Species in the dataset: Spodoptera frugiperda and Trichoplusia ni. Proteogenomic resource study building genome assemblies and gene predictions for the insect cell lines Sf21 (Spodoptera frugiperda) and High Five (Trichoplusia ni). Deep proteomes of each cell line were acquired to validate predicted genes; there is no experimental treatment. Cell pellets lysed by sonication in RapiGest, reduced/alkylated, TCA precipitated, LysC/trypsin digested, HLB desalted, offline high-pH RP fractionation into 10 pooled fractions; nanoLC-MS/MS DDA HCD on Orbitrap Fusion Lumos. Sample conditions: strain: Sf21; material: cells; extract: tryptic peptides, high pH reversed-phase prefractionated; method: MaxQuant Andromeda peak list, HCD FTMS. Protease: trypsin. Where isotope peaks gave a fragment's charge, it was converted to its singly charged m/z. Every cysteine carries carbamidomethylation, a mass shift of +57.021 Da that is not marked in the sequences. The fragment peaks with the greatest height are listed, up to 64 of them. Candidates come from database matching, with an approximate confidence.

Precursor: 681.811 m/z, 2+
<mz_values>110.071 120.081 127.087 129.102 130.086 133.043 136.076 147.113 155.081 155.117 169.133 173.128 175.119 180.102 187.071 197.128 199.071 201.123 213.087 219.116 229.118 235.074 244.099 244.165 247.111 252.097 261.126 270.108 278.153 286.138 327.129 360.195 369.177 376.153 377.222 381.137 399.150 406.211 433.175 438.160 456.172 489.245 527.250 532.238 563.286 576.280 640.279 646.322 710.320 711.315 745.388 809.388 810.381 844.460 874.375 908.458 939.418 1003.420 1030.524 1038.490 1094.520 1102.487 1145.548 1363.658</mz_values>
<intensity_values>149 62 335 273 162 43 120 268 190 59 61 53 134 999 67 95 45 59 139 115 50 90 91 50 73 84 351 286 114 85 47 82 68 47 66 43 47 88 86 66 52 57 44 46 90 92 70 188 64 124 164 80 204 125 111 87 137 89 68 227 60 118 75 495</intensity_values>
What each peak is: y1 at 147.113; y3 at 406.211; y5 at 640.279; y6 at 711.315; y7 at 874.375; y8 at 1003.420; y9 at 1102.487; b2 at 261.126; b3 at 360.195; y1-18 at 129.102; y1-17 at 130.086; y4-64 at 489.245; y5-64 at 576.280; y7-64 at 810.381; y8-64 at 939.418; y9-64 at 1038.490; b2-64 at 197.128; internal M[Oxidation]VE at 376.153; imm. C(cam) at 133.043; imm. Y at 136.076
Candidates, best first:
- IM[Oxidation]VEYASM[Oxidation]CVK	0.99
Formula: C57H95N13O19S3
Intensity explained: 34%
Bond coverage: 7 of 10
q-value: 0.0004
Precursor neutral mass: 1361.607 Da
Order taken from the database: I1-M2, S7-M8, C9-V10